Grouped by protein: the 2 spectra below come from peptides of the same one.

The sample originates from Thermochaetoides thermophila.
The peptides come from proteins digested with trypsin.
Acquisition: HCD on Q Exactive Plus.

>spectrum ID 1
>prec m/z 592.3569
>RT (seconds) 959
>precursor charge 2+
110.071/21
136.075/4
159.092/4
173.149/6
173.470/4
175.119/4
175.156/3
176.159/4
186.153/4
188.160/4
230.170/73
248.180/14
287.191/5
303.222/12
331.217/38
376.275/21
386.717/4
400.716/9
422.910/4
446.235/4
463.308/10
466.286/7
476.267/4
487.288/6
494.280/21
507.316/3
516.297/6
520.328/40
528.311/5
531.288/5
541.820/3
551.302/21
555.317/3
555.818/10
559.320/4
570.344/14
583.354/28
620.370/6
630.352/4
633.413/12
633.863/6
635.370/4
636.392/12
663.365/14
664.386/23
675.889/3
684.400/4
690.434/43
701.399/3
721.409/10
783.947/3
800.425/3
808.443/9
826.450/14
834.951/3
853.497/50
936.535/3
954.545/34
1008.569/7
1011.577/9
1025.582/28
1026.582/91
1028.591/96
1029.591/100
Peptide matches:
* (tmt)-TYGLGSK(tmt) (99%)
Ion assignments: 136.075 [imm Y]; 230.170 [intact tag]; 303.222 [a(1)]; 331.217 [b(1)]; 376.275 [y(1)]; 463.308 [y(2)]; 466.286 [a(2)]; 476.267 [b(2)-H2O]; 494.280 [b(2)]; 520.328 [y(3)]; 551.302 [b(3)]; 583.354 [precursor-H2O++]; 633.413 [y(4)]; 636.392 [a(4)]; 664.386 [b(4)]; 690.434 [y(5)]; 721.409 [b(5)]; 808.443 [b(6)]; 853.497 [y(6)]

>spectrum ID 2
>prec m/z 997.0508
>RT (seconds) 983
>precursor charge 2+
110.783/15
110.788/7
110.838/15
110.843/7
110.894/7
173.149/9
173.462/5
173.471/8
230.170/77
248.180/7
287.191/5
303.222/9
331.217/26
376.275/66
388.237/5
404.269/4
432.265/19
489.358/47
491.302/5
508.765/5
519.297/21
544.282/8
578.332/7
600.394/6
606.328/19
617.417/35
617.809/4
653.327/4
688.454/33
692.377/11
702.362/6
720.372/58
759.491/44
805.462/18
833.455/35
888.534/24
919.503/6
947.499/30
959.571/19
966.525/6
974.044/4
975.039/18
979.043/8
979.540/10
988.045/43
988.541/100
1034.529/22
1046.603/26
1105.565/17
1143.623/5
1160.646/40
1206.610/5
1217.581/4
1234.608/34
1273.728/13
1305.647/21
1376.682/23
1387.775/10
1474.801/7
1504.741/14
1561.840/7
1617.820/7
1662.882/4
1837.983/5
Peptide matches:
* (tmt)-TTSSNINSAEAAQLK(tmt) (99%)
Ion assignments: 230.170 [intact tag]; 303.222 [a(1)]; 331.217 [b(1)]; 376.275 [y(1)]; 404.269 [a(2)]; 432.265 [b(2)]; 489.358 [y(2)]; 491.302 [a(3)]; 519.297 [b(3)]; 578.332 [a(4)]; 600.394 [y(3)-NH3]; 606.328 [b(4)]; 617.417 [y(3)]; 688.454 [y(4)]; 692.377 [a(5)]; 702.362 [b(5)-H2O]; 720.372 [b(5)]; 759.491 [y(5)]; 805.462 [a(6)]; 833.455 [b(6)]; 888.534 [y(6)]; 919.503 [a(7)]; 947.499 [b(7)]; 959.571 [y(7)]; 988.045 [precursor-H2O++]; 988.541 [precursor-NH3++]; 1034.529 [b(8)]; 1046.603 [y(8)]; 1105.565 [b(9)]; 1143.623 [y(9)-NH3]; 1160.646 [y(9)]; 1206.610 [a(10)]; 1217.581 [b(10)-NH3]; 1234.608 [b(10)]; 1273.728 [y(10)]; 1305.647 [b(11)]; 1376.682 [b(12)]; 1387.775 [y(11)]; 1474.801 [y(12)]; 1504.741 [b(13)]; 1561.840 [y(13)]; 1617.820 [b(14)]; 1662.882 [y(14)]

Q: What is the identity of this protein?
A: leucine--tRNA ligase (CTHT_0015400, G0S1Z5, Chaetomium thermophilum).

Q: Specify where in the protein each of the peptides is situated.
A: TYGLGSK (612-618), TTSSNINSAEAAQLK (944-958).

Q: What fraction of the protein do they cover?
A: 2% of the sequence (22 out of 1121 residues).